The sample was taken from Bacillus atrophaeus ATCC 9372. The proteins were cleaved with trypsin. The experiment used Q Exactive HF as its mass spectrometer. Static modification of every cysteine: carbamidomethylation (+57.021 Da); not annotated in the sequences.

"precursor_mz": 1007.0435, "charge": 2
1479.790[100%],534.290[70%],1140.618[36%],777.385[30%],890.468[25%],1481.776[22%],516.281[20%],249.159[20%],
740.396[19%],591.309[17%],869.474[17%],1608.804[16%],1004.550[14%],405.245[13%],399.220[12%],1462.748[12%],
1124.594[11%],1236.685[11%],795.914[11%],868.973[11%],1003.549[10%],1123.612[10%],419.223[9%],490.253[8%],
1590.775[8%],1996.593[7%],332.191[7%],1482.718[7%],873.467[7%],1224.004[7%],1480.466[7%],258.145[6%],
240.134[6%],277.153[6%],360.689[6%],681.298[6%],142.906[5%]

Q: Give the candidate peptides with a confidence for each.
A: YLKEPEIHIIWTASGQK
Confidence: 99%
Runners-up: n/a

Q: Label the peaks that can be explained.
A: {"249.16": "a2", "258.15": "y2-NH3", "277.15": "b2", "332.19": "y3", "405.25": "b3", "419.22": "y4", "490.25": "y5", "516.28": "b4-H2O", "534.29": "b4", "591.31": "y6", "740.40": "y13^2", "777.39": "y7", "795.91": "y14-H2O^2", "868.97": "y15^2", "869.47": "y15^2 13C", "873.47": "b7", "890.47": "y8", "1003.55": "y9", "1123.61": "b9", "1140.62": "y10", "1236.69": "b10", "1462.75": "y13-NH3", "1479.79": "y13"}

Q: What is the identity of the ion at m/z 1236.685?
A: m/z 1236.685 = b10; the first 10 residues (YLKEPEIHII), charge 1+.

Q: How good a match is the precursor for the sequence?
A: The calculated m/z comes out at 1007.0438, for an error of -0.3 ppm.

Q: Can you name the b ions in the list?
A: b2, b3, b4, b7, b9 and b10.

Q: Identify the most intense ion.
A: mz=1479.790; ion=y13; description=the last 13 residues (PEIHIIWTASGQK), charge 1+